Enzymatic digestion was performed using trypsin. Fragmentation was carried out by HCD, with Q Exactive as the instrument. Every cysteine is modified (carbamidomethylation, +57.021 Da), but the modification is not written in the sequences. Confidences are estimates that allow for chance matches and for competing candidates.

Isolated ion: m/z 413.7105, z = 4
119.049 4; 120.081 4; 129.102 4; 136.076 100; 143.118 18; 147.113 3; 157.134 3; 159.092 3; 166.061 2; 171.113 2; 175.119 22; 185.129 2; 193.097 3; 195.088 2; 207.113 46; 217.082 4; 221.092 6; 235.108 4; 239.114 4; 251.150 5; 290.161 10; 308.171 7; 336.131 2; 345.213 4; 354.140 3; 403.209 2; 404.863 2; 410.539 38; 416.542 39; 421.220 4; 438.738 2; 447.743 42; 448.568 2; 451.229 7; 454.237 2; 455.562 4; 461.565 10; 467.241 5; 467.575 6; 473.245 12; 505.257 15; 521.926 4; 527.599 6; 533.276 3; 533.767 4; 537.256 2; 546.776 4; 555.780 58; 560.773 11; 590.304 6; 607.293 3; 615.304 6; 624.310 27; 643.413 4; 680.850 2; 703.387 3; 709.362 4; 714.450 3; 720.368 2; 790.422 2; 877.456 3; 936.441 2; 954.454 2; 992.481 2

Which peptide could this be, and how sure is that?
AYGLHTDSSLRFER
Match confidence: firm
Close rivals: none

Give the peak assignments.
175.119 → y1
451.229 → y3
447.743 → y7^2
505.257 → y8^2
555.780 → y9^2
624.310 → y10^2
416.542 → y10^3
680.850 → y11^2
454.237 → y11^3
709.362 → y12^2
473.245 → y12^3
527.599 → y13^3
235.108 → b2
590.304 → y4-NH3
703.387 → y5-NH3
790.422 → y6-NH3
877.456 → y7-NH3
438.738 → y7-H2O^2
992.481 → y8-NH3
546.776 → y9-H2O^2
615.304 → y10-H2O^2
207.113 → a2
143.118 → int GL-CO
171.113 → int GL
193.097 → int YG-CO
217.082 → int TD
221.092 → int YG
239.114 → int HT
251.150 → int LH
308.171 → int GLH
336.131 → int HTD-H2O
354.140 → int HTD
120.081 → F immonium
136.076 → Y immonium